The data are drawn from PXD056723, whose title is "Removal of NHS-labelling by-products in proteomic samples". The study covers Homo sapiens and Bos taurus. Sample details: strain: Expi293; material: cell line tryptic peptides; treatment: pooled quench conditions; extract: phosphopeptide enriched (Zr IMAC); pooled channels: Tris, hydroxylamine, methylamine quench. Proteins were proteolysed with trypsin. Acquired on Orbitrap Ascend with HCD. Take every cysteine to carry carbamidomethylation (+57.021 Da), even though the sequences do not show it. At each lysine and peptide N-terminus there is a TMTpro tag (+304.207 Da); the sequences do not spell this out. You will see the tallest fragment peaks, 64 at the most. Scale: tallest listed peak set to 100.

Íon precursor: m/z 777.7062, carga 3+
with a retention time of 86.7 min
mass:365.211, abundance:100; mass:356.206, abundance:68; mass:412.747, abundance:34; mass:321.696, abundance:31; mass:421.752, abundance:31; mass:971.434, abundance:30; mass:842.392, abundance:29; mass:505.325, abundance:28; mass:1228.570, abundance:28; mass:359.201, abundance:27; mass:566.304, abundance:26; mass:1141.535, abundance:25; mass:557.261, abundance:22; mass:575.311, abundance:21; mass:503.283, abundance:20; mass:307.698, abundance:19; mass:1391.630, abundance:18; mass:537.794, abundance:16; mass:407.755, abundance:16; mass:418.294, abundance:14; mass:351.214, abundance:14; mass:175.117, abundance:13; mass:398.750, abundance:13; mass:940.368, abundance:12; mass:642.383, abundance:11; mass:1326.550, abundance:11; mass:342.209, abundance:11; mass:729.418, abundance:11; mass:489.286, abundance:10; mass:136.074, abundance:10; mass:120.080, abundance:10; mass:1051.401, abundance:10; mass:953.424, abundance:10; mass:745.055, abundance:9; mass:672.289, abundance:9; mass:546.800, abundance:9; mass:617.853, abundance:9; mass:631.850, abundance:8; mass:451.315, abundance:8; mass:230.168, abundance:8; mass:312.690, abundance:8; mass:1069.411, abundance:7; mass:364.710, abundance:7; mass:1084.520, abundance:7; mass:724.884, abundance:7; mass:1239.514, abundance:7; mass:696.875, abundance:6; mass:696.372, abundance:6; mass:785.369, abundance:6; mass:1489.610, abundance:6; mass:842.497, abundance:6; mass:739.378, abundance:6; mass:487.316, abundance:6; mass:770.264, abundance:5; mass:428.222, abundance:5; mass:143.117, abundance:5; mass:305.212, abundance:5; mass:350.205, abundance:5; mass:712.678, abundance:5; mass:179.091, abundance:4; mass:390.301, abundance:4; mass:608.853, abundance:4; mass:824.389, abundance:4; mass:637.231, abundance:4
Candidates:
#1 ISHSLYSGIEGLDES[+79.9663]PSR, probability 0.98
PTMs: phosphorylation on S15
Monoisotopic mass: 2330.1116 Da
Error: -6.4 ppm
Explained intensity: 81%
Bonds covered: 14 of 17
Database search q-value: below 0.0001
Organism: Homo sapiens
Assignments:
mz,ion
175.117,y1
359.201,y3
770.264,y6
940.368,y8
1069.411,y9
1239.514,y11
1326.550,y12
1489.610,y13
418.294,b1
505.325,b2
642.383,b3
321.696,b3^2
729.418,b4
365.211,b4^2
842.497,b5
421.752,b5^2
503.283,b6^2
546.800,b7^2
575.311,b8^2
631.850,b9^2
696.372,b10^2
724.884,b11^2
428.222,y4-H3PO4
557.261,y5-H3PO4
637.231,y5-H2O
672.289,y6-H3PO4
785.369,y7-H3PO4
842.392,y8-H3PO4
971.434,y9-H3PO4
1051.401,y9-H2O
1084.520,y10-H3PO4
1141.535,y11-H3PO4
1228.570,y12-H3PO4
1391.630,y13-H3PO4
487.316,b2-H2O
312.690,b3-H2O^2
356.206,b4-H2O^2
412.747,b5-H2O^2
537.794,b7-H2O^2
566.304,b8-H2O^2
390.301,a1
136.074,Imm-Y
305.212,cleaved tag
696.875,b10^2 iso1